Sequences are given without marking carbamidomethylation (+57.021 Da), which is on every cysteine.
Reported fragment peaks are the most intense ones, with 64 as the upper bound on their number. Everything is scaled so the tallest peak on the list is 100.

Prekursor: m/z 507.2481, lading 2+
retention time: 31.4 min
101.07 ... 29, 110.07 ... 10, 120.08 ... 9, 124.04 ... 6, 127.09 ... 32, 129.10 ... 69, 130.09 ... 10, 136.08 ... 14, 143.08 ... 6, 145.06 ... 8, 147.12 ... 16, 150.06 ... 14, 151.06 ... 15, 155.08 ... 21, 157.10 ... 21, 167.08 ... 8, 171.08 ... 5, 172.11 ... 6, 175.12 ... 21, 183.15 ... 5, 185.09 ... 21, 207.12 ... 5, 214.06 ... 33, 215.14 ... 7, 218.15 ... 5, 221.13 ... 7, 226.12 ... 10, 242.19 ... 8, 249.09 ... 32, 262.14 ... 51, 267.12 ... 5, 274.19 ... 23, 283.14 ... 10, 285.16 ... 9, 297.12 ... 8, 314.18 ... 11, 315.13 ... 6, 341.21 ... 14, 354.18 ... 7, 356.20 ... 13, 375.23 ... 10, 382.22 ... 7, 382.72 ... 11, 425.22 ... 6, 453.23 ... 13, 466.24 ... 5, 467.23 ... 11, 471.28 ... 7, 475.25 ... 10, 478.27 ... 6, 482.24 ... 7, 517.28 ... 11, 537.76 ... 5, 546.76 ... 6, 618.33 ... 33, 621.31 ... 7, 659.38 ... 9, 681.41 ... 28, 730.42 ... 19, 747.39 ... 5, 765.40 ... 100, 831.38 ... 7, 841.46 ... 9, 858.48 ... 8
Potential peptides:
  TM[+15.9949]FTNEVR | 99%
Formula: C42H68N12O15S; Monoisotopic mass: 1012.4648 Da; Precursor mass error: +16.6 ppm; Matched intensity: 28%; Backbone bonds with an ion: 5 of 7; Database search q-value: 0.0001; Precursor neutral mass: 1012.482 Da; Residues the ladder does not order: T1-M2, N5-E6
Peak assignments:
175.12,y1
274.19,y2
517.28,y4
618.33,y5
765.40,y6
249.09,b2
747.39,y6-18
185.09,b2-64
475.25,precursor-64^2
120.08,Imm-F

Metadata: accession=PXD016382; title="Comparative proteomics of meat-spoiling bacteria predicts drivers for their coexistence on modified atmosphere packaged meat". Sample details: material: bacterial cells; medium: meat simulation medium; time: exponential growth phase. The protease used was trypsin. Which instrument and fragmentation? Q Exactive HF-X and HCD.